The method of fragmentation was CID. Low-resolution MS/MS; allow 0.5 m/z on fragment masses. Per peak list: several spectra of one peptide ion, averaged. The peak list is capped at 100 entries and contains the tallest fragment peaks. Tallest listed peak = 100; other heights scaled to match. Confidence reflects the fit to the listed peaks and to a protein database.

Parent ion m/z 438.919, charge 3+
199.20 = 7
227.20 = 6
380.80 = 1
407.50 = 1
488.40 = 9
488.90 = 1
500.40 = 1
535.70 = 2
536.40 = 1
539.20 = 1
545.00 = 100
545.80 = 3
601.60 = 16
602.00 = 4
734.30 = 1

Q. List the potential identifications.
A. ILLLQSHEFSK
Confidence: 99%

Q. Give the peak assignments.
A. [(734.30, "y6"), (488.40, "y8 2+"), (545.00, "y9 2+"), (601.60, "y10 2+"), (227.20, "b2"), (535.70, "y9-H2O 2+"), (199.20, "a2")]

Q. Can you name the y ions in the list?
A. y6, y8, y9 and y10.